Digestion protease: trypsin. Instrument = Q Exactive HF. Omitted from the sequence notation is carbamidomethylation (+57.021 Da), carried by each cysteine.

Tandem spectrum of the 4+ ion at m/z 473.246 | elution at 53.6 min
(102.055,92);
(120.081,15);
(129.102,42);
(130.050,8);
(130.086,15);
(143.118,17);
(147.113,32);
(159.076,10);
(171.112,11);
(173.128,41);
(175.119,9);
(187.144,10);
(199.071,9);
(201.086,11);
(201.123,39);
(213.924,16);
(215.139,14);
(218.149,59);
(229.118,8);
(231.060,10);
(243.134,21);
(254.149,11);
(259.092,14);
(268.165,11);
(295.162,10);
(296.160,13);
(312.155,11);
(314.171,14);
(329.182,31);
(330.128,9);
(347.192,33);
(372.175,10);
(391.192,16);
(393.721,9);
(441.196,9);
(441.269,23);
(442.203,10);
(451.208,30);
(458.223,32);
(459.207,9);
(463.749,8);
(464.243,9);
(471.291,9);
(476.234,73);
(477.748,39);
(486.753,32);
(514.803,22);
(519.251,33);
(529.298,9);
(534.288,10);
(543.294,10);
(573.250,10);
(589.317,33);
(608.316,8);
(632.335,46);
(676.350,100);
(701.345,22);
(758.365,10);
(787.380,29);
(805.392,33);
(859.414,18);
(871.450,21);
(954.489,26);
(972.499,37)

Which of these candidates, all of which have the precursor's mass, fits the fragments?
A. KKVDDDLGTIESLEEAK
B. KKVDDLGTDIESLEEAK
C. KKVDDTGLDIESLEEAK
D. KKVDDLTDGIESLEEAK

A (KKVDDDLGTIESLEEAK).

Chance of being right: 99%
Ions assigned: y1+ (147.11); y2+ (218.15); y3+ (347.19); y4+ (476.23); y5+ (589.32); y5++ (295.16); y6+ (676.35); y7+ (805.39); b2++ (129.10); b4+ (471.29); b6+ (701.35); b8+ (871.45); b9+ (972.50); b9++ (486.75); b10++ (543.29); y1-NH3+ (130.09); y2-NH3+ (201.12); y3-H2O+ (329.18); y4-H2O+ (458.22); y4-NH3+ (459.21); y7-H2O+ (787.38); b9-H2O+ (954.49); b9-H2O++ (477.75); b10-H2O++ (534.29); LG-CO internal (143.12); GT internal (159.08); LG internal (171.11); TI-CO internal (187.14); EA internal (201.09); TI internal (215.14); DL internal (229.12); DD internal (231.06); IE internal (243.13); EE internal (259.09); VDD internal (330.13); LEE internal (372.18); imm E (102.06)